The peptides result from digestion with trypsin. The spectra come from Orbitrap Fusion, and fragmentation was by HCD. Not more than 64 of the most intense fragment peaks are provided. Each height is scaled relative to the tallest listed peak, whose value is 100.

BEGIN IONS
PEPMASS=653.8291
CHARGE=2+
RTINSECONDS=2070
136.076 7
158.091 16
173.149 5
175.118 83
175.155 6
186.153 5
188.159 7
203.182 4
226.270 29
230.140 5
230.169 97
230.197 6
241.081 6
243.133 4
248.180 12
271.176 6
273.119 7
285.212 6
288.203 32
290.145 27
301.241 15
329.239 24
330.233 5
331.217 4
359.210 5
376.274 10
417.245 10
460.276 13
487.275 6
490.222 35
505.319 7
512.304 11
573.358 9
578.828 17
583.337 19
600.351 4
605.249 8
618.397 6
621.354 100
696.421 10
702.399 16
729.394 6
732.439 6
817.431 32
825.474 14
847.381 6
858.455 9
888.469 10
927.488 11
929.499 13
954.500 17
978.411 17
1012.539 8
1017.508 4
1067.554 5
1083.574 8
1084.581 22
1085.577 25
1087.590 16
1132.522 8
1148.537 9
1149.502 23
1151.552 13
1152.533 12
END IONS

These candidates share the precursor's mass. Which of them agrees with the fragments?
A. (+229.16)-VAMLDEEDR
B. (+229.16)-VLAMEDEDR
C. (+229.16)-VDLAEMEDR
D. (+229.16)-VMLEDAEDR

D. How many b and y ions match? 7 for A, 7 for B, 7 for C and 14 for D.

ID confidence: 99%
Explained peaks: 158.091 = y(1)-NH3, 175.118 = y(1), 230.169 = whole tag, 273.119 = y(2)-NH3, 290.145 = y(2), 301.241 = a(1), 329.239 = b(1), 460.276 = b(2), 490.222 = y(4), 573.358 = b(3), 605.249 = y(5), 702.399 = b(4), 817.431 = b(5), 847.381 = y(7), 888.469 = b(6), 978.411 = y(8), 1017.508 = b(7), 1132.522 = b(8)